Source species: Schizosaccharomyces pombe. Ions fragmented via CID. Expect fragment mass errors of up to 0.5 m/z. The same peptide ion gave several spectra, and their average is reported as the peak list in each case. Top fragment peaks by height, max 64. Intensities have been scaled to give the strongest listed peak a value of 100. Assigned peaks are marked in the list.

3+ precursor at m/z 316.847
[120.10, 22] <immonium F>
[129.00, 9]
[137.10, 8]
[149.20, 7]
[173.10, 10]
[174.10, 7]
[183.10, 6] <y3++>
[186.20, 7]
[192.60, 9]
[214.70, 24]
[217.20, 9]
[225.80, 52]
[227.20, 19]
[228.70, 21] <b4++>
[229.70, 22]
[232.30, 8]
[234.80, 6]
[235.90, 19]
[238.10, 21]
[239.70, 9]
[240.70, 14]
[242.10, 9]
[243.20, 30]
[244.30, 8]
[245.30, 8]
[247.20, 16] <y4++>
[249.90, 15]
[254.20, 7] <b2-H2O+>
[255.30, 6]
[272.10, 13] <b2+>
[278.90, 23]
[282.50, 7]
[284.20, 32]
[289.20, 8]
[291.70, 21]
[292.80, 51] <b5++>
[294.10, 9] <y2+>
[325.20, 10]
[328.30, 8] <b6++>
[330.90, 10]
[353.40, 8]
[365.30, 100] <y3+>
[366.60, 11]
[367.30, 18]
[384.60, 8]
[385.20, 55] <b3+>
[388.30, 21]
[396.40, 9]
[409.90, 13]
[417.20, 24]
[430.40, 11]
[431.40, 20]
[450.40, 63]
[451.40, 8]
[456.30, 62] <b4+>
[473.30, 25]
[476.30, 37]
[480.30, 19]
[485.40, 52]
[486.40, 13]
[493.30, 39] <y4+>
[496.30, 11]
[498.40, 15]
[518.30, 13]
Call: DRLAQAFK
Probability correct: 99%
Mods: none
Formula: C42H69N13O12
Calculated mass: 947.5189 Da
Source protein: Hexokinase-1 (hxk1, Q09756)
Protein's organism: Schizosaccharomyces pombe
Residues the ladder does not order: D1-R2, F7-K8